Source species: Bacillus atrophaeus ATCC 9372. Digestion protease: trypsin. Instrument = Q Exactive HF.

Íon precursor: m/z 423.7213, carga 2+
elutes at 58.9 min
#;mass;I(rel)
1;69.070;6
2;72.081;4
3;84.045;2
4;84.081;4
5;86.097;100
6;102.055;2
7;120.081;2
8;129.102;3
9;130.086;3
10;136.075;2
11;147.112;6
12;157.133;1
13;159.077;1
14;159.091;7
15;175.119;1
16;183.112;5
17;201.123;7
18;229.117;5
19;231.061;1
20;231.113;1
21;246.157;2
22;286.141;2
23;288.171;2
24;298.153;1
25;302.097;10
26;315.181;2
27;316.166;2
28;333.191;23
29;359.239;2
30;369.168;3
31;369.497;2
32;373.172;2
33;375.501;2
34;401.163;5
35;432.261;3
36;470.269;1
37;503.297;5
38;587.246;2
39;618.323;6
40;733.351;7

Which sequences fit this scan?
IDDAVWK
Probability: 99%

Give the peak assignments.
72.08 -> imm(V), 84.08 -> imm(K-NH3), 86.10 -> imm(L/I), 129.10 -> y1-H2O, 130.09 -> y1-NH3, 147.11 -> y1, 159.09 -> imm(W), 201.12 -> a2, 229.12 -> b2, 231.06 -> DD internal, 286.14 -> DAV internal, 302.10 -> DDA internal, 315.18 -> y2-H2O, 316.17 -> y2-NH3, 333.19 -> y2, 401.16 -> DDAV internal, 432.26 -> y3, 503.30 -> y4, 618.32 -> y5, 733.35 -> y6